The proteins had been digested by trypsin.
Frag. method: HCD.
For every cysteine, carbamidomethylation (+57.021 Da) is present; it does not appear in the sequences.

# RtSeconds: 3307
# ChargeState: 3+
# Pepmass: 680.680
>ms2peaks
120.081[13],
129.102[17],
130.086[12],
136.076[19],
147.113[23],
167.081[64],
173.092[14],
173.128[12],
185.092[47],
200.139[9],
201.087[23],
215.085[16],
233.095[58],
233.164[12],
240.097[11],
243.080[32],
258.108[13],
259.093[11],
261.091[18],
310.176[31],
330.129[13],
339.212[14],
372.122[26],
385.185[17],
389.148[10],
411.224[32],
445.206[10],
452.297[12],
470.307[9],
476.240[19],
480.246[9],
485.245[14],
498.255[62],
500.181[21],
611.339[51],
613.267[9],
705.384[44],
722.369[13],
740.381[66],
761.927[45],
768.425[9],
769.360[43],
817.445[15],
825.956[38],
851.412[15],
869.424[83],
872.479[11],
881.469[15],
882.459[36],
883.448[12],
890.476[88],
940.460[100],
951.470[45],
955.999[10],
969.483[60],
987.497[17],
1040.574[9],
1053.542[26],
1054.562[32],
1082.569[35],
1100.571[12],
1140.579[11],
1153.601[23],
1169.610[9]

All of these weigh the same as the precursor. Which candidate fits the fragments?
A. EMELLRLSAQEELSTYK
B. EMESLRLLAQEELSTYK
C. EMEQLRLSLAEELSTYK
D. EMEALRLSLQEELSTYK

Option: C; peptide: EMEQLRLSLAEELSTYK. b and y ions that find a matching peak: 11 for A, 11 for B, 18 for C and 11 for D.

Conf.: 0.99
Fragment ions:
- y1-H2O, 129.102
- y1-NH3, 130.086
- immonium Y, 136.076
- y1, 147.113
- AE-CO internal, 173.092
- AE internal, 201.087
- a2, 233.095
- EQ-H2O internal, 240.097
- b2-H2O, 243.080
- EQ internal, 258.108
- EE internal, 259.093
- b2, 261.091
- y2, 310.176
- AEE internal, 330.129
- b3-H2O, 372.122
- b6-H2O++, 385.185
- MEQ internal, 389.148
- y3, 411.224
- LRLS internal, 470.307
- y4-H2O, 480.246
- b8-H2O++, 485.245
- y4, 498.255
- b4-H2O, 500.181
- y5, 611.339
- b5-H2O, 613.267
- y12++, 705.384
- y6-H2O, 722.369
- y6, 740.381
- y13++, 761.927
- b6-H2O, 769.360
- y14-NH3++, 817.445
- y14++, 825.956
- y7-H2O, 851.412
- y7, 869.424
- y15-H2O++, 881.469
- y15++, 890.476
- y8, 940.460
- y16++, 955.999
- b8-H2O, 969.483
- b8, 987.497
- y9, 1053.542
- b9-H2O, 1082.569
- b9, 1100.571
- y10, 1140.579
- b10-H2O, 1153.601